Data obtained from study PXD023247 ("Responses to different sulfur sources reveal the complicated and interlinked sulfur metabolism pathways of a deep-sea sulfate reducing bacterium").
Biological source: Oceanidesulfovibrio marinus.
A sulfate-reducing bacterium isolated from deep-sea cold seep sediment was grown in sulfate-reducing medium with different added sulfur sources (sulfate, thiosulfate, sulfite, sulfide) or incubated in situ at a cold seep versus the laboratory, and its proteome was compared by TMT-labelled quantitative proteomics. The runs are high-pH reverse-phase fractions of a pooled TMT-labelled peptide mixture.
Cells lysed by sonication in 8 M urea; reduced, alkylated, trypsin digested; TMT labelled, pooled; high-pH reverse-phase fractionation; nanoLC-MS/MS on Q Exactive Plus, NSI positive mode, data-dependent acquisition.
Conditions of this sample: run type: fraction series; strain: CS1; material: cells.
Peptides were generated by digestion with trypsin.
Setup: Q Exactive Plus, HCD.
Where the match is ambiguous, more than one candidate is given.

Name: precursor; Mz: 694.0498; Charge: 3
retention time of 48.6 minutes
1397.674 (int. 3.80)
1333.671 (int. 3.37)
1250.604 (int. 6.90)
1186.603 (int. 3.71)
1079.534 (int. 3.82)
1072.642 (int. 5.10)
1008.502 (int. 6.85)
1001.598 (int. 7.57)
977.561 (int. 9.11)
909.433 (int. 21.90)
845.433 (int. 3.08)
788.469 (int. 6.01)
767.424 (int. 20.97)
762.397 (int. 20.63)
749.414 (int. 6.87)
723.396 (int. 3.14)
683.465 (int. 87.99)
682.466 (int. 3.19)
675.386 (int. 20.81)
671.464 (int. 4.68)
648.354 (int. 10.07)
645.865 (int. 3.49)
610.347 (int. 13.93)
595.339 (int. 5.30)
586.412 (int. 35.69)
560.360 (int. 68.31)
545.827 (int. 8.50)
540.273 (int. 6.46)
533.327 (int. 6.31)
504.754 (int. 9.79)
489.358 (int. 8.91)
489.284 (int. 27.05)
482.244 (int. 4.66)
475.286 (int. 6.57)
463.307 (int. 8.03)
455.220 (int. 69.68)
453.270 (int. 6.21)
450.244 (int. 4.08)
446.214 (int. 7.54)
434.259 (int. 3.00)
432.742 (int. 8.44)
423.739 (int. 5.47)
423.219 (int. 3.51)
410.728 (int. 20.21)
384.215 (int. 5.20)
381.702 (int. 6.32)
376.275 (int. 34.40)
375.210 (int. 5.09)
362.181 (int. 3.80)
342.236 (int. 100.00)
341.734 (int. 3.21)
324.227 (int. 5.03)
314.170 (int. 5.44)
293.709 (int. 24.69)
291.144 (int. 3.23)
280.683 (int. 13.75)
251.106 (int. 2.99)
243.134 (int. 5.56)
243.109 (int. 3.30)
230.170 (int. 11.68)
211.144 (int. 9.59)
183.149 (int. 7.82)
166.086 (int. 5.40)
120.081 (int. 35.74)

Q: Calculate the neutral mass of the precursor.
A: Subtract 1.00728 from the m/z and multiply the result by 3: 2079.128 Da.

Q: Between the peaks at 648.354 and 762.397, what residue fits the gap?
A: Observed 114.043, residue mass 114.043, matched to asparagine (N).

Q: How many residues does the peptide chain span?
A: Residue count: 16.

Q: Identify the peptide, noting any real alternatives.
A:
- [TMT6plex]-GFVDNM[Oxidation]VAGGGFPPIK[TMT6plex], probability 0.99

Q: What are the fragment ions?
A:
- 120.081: imm(F)
- 183.149: int. PI-CO
- 211.144: int. PI
- 230.170: cleaved tag
- 243.109: int. AGGG
- 293.709: y3++
- 342.236: y4++
- 376.275: y1
- 434.259: b2
- 489.358: y2
- 533.327: b3
- 586.412: y3
- 648.354: b4
- 683.465: y4
- 762.397: b5
- 845.433: b6-CH4SO
- 909.433: b6
- 1001.598: y8
- 1008.502: b7
- 1072.642: y9
- 1079.534: b8
- 1186.603: b11-CH4SO
- 1250.604: b11
- 1333.671: b12-CH4SO
- 1397.674: b12
Likely also present: [TMT6plex]-HLDATPLLEAIDPSK[TMT6plex], 3+, precursor 693.40. Ions: y2 463.307, y3 560.360, b3 595.339, y4 675.386, b5 767.424, y5 788.469, b7 977.561